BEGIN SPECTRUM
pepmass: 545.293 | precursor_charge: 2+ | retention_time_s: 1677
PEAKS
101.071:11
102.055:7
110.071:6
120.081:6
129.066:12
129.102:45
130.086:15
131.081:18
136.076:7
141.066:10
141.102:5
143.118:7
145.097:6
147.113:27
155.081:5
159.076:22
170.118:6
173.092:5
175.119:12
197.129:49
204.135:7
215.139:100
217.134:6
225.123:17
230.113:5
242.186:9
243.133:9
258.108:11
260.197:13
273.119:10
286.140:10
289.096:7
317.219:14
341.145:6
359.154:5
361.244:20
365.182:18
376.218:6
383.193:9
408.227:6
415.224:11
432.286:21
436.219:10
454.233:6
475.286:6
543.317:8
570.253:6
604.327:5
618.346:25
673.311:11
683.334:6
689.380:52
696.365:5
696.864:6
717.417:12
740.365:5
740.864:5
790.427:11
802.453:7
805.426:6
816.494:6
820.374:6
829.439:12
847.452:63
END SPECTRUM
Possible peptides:
  EIGTAE[Carbamidomethyl]ATLK, 0.75
  another sequence or form, 0.25
Neutral mass: 1088.571 Da
Interpreted peaks:
215.139  a2
847.452  y8
689.380  y6
129.102  y1-H2O
147.113  y1
618.346  y5
159.076  int(GT)
361.244  y3
131.081  int(GT-CO)
225.123  b2-H2O
130.086  y1-NH3
260.197  y2
829.439  y8-H2O
790.427  y7
258.108  int(AE[Carbamidomethyl])
415.224  y8-H2O²⁺
141.066  int(GT-H2O)
383.193  b4-H2O
243.133  b2
242.186  y2-H2O
102.055  a1
454.233  b5-H2O
341.145  int(TAE[Carbamidomethyl]-H2O)
145.097  int(TA-CO)
155.081  int(TA-H2O)
230.113  int(GTA)
173.092  int(TA)
359.154  int(TAE[Carbamidomethyl])

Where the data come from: Sample origin: Equus caballus. The sample: material: embryo (conceptus). Digested with trypsin. The instrument was Q Exactive HF, and the fragmentation method was HCD.